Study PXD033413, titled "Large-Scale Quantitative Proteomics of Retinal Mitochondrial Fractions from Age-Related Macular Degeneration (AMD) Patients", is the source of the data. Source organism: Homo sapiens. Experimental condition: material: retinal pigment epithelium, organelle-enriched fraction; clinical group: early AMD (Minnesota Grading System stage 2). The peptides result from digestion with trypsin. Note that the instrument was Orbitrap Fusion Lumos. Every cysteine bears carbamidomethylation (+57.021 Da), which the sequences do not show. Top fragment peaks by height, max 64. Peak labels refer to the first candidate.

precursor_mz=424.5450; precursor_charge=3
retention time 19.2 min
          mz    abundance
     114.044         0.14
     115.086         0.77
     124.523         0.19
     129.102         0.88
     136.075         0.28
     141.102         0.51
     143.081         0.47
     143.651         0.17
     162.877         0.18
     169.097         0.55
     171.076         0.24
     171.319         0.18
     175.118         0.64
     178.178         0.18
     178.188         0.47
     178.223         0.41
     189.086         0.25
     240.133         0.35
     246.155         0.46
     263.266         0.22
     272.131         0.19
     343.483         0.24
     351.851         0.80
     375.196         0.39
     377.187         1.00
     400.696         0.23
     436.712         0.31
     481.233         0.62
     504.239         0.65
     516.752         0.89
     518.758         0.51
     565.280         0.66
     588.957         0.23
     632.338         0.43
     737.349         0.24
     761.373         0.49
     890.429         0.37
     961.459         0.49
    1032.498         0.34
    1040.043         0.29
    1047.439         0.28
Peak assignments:
* 377.187 = y10³⁺
* 516.752 = y9²⁺
* 115.086 = a2
* 565.280 = y10²⁺
* 504.239 = y4
* 175.118 = y1
* 481.233 = y8²⁺
* 169.097 = internal-AP
* 141.102 = internal-AP-CO
* 961.459 = y8
* 761.373 = y6
* 143.081 = b2
* 246.155 = y2
* 632.338 = y5
* 375.196 = y3
* 890.429 = y7
* 240.133 = b3
* 1032.498 = y9
* 436.712 = y7-H2O²⁺
Call: AAPAAEEKEEAR
Assignment confidence: firm, 99%
Elemental formula: C52H86N16O21
Error: -1.7 ppm
Explained intensity: 60%
Bond coverage: 10 of 11
Taxon: Homo sapiens
Termini: one end was not made by the enzyme